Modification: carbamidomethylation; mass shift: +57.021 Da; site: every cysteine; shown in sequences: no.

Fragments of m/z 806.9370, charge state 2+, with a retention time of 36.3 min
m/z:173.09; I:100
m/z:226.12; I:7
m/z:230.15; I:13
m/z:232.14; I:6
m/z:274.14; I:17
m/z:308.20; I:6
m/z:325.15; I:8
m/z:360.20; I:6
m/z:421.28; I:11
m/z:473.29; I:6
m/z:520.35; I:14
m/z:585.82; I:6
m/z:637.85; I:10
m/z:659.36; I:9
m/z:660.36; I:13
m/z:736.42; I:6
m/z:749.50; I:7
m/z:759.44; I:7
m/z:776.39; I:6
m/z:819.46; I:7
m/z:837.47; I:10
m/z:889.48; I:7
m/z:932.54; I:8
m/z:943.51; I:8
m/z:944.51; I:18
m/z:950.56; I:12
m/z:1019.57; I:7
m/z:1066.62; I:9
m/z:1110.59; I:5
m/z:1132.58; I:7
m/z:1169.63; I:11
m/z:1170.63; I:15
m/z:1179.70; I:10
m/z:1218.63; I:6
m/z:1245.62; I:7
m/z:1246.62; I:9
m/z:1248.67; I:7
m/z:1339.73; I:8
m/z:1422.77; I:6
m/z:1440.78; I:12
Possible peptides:
- TKPPLIVSETLCTPG	90%
Chemical formula: C71H121N17O23S
Theoretical neutral mass: 1611.8542 Da
Bond coverage: 6 of 14
Neutral mass: 1611.859 Da
Residues whose order the peaks leave open: T1-K2, P3-V7, S8-T10, P14-G15
Annotated peaks: 173.09 is y2; 274.14 is y3; 230.15 is b2; 749.50 is b7; 1066.62 is b10; 1179.70 is b11; 1339.73 is b12; 1440.78 is b13; 1422.77 is b13-H2O; 308.20 is int. PPL; 421.28 is int. PPLI; 520.35 is int. PPLIV

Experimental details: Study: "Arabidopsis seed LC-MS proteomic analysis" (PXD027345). The sample was prepared from Arabidopsis thaliana. The sample: strain: Columbia-0; material: germinating seeds; genotype: wild type; extract: total protein, chloroform/methanol precipitation, tryptic digest. The peptides come from proteins digested with trypsin. The mass spectrometer used was Q Exactive HF, with HCD as the fragmentation method.